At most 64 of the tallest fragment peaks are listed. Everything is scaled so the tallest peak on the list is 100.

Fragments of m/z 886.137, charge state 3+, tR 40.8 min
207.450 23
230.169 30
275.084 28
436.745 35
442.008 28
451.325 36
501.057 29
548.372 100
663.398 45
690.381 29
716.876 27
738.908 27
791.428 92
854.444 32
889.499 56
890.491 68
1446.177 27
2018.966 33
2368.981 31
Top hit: [+304.2071]-EQGATVLC[+57.0215]GGEVYVPEDPK[+304.2071]
Assignment confidence: 0.90
Competing matches: nothing close
Elemental formula: C104[13C]14H188N24[15N]4O38S
Backbone bonds with an ion: 7 of 18
Protein: 4-trimethylaminobutyraldehyde dehydrogenase (Aldh9a1, Q9JLJ2)
Position in protein: 348-366
Protein's organism: Mus musculus
Precursor neutral mass: 2655.389 Da
Peaks accounted for: 451.325: y1 | 548.372: y2 | 663.398: y3 | 889.499: y5 | 690.381: b4 | 791.428: b5 | 890.491: b6 | 436.745: y5-NH3++ | 275.084: internal-C[+57.0215]GG

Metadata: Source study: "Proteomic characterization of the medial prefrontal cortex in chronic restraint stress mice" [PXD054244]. The origin of the sample is Mus musculus. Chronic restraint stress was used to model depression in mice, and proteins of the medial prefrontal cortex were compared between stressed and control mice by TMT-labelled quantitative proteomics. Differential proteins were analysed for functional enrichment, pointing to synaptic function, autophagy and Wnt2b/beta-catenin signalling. Conditions of this sample: material: medial prefrontal cortex. Digestion: trypsin. The instrument in this experiment was Orbitrap Fusion Lumos.